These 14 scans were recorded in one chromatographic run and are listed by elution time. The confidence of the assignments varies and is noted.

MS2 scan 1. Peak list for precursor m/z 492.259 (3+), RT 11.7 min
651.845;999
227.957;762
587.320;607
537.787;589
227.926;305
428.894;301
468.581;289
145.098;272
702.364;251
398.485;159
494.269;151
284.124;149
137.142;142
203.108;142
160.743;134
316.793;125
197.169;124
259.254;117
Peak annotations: y8++ (494.269); y9++ +S (537.787); y10++ +V (587.320); y11++ +E (651.845); y12++ +T (702.364); y12+++ (468.581); b3-H2O+ (284.124); a2+ (145.098)
Peptide call: ATEVSKGIRDNER
Reliability: 90%
Theoretical neutral mass: 1473.7536 Da
Matched intensity: 59%

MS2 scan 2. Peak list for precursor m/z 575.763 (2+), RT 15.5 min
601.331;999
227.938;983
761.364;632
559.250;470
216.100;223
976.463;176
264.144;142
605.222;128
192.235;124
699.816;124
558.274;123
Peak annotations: y5+ (601.331); y6+ +C[Carbamidomethyl] (761.364); y8+ +SQ (976.463); int SQ (216.100)
Peptide call: SSSQC[Carbamidomethyl]PESIR
Reliability: 90%
Theoretical neutral mass: 1149.5084 Da
Matched intensity: 49%

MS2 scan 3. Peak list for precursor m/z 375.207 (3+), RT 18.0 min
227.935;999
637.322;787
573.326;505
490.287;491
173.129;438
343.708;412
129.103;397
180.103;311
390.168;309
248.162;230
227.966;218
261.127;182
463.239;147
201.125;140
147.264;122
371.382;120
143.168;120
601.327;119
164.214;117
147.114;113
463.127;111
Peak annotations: no ion series assigned
Peptide call: unassigned

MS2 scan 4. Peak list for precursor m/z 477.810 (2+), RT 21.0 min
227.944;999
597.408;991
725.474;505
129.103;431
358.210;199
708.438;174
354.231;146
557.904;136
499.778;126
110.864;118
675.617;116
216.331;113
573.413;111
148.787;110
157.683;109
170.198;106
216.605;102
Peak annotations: y5+ (597.408); y6+ +Q (725.474); b3+ +TKQ (358.210); y6-NH3+ (708.438)
Peptide call: TKQPVIIR
Reliability: 65%

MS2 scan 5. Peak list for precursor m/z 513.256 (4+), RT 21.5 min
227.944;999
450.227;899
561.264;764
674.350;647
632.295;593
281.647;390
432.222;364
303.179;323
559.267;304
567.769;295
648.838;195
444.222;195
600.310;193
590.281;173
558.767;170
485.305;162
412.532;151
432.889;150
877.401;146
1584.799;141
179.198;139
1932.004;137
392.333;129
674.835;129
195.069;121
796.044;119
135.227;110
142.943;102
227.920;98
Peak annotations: y2+ +QR (303.179); y3+ +E (432.222); y4+ +E (561.264); y5+ +L (674.350); b6+ (590.281); b9+ +SEA (877.401); b11++ +KE (567.769); b12++ +E (632.295); y7-NH3++ (450.227); b11-H2O++ (558.767)
Peptide call: [Gln->pyro-Glu]-QAGRGHSEAKEEILEEQR
Reliability: 90%
Theoretical neutral mass: 2048.9875 Da
Matched intensity: 52%

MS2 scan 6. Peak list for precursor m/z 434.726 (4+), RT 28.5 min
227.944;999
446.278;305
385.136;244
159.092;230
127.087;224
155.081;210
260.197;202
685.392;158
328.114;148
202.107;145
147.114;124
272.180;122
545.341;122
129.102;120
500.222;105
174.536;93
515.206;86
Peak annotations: y1+ +K (147.114); y2+ +L (260.197); y3+ +W (446.278); y4+ +V (545.341); b2+ +GP (155.081); b4+ +DD (385.136); y1-H2O+ (129.102); a2+ (127.087); int PDD (328.114); imm. W (159.092)
Peptide call: GPDDPKHQASGTVWLK
Reliability: 90%
Theoretical neutral mass: 1734.8689 Da
Matched intensity: 53%

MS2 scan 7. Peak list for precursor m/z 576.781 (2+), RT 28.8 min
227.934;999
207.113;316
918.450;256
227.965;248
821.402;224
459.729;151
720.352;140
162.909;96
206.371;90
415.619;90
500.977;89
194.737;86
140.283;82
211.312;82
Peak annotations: y5+ (720.352); y6+ +T (821.402); y7+ +P (918.450); y7++ (459.729); a2+ (207.113)
Peptide call: SFPTYC[Carbamidomethyl]HLK
Reliability: 90%
Theoretical neutral mass: 1151.5434 Da
Matched intensity: 37%

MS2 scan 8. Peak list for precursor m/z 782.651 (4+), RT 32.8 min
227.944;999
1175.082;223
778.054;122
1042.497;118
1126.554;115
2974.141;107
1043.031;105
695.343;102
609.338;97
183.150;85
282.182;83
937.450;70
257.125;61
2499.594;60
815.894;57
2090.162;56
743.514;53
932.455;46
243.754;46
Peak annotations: y14++ (815.894); y16++ +QD (937.450); y18++ +PL (1042.497); y18+++ (695.343); y20++ +PA (1126.554); y21++ +P (1175.082); int AGQ (257.125); int PLA (282.182)
Peptide call: AVPLAGQAAPPAPLQDTEKQEDSSHTGQKR
Reliability: 60%

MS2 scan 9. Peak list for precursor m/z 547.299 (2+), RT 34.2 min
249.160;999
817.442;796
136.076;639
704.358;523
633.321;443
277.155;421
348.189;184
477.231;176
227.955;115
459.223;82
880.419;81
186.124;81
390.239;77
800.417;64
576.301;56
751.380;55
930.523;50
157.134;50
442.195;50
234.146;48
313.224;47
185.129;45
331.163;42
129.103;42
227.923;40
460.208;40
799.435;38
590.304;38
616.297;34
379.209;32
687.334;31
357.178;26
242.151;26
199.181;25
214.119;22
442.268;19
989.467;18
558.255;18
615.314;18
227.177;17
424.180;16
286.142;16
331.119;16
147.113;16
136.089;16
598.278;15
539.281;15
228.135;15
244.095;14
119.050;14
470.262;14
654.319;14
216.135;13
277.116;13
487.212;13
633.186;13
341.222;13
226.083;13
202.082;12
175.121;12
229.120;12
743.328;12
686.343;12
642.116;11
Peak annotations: no ion series assigned
Peptide call: no confident match

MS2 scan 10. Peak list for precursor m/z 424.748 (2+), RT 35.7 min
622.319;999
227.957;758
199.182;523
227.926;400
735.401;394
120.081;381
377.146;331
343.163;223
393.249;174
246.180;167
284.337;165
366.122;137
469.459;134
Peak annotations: y2+ +VK (246.180); y3+ +F (393.249); y5+ +ND (622.319); y6+ +I (735.401); a2+ (199.182); int IND (343.163); int NDF (377.146); imm. F (120.081)
Peptide call: LINDFVK
Reliability: 85%
Theoretical neutral mass: 847.4804 Da
Matched intensity: 67%

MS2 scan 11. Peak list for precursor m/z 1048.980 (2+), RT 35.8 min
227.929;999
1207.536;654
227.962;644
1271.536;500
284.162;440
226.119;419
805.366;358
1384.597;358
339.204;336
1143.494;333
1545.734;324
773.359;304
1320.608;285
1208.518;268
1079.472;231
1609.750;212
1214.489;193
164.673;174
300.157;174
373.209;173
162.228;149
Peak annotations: y10+ (1214.489); y11+ +G (1271.536); y12+ +L (1384.597); y14+ +PQ (1609.750); y14++ (805.366); b4+ (373.209); y9-CH4SO+ (1079.472); y11-CH4SO+ (1207.536); y12-CH4SO+ (1320.608); y14-CH4SO+ (1545.734); b3-H2O+ (284.162); int IAD (300.157); int PQL (339.204)
Peptide call: STIADPQLGASDM[Oxidation]EM[Oxidation]TLER
Reliability: 90%
Theoretical neutral mass: 2095.9402 Da
Matched intensity: 56%

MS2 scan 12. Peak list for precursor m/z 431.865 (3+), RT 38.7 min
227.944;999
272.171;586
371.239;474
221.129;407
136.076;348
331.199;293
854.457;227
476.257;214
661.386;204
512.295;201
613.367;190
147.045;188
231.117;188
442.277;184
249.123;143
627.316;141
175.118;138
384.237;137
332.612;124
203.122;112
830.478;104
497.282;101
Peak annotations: no ion series assigned
Peptide call: no confident match

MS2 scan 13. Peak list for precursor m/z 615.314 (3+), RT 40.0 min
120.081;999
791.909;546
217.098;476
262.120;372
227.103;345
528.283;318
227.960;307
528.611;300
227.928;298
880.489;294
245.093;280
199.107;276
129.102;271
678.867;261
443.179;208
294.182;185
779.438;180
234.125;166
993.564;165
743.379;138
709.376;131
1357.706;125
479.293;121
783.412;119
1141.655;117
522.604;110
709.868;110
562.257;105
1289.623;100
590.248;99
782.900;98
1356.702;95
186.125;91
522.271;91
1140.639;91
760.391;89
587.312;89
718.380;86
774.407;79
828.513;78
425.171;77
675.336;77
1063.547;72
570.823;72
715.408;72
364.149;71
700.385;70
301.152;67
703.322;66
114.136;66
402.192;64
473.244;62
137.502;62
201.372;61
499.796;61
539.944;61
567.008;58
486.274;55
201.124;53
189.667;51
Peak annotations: no ion series assigned
Peptide call: unidentified

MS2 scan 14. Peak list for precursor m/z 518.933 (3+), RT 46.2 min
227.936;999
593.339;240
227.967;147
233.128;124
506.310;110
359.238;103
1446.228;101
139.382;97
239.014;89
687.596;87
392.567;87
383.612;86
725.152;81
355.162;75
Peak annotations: y3+ +ALR (359.238); y4+ +F (506.310); y5+ +S (593.339)
Peptide call: GSVPYDTELSFALR
Reliability: 60%

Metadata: The study covers Mus musculus and Heterocephalus glaber. The protease here was trypsin. The instrument was Orbitrap Exploris 480, and the fragmentation method was HCD.